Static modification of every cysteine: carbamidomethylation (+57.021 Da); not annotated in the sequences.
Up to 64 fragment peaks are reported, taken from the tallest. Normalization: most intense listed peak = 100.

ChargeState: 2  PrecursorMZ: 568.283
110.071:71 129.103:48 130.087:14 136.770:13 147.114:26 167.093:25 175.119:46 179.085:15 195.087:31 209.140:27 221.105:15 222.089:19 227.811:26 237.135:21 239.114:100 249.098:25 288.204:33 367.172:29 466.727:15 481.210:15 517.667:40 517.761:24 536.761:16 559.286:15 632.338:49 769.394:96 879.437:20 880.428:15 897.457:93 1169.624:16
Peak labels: 175.12 = y1 +R, 288.20 = y2 +L, 632.34 = y5 +SQE, 769.39 = y6 +H, 897.46 = y7 +Q, 517.76 = y8(2+) +H, 239.11 = b2 +TH, 367.17 = b3 +Q, 879.44 = y7-H2O, 880.43 = y7-NH3, 221.11 = b2-H2O, 559.29 = prec-H2O(2+), 110.07 = imm H
Interpretation: THQHSQELR
Chance of being right: 99%
Alternatives: none
Modified residues: none; Elemental formula: C46H74N18O16; Cleavages seen: 6 of 8; Species: Mus musculus; Order not fixed by the main ion series: S5-E7

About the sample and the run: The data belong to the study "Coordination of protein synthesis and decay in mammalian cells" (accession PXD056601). Origin (species): Mus musculus. Proteolytic enzyme: trypsin. Fragmentation: HCD; instrument: Orbitrap Exploris 480.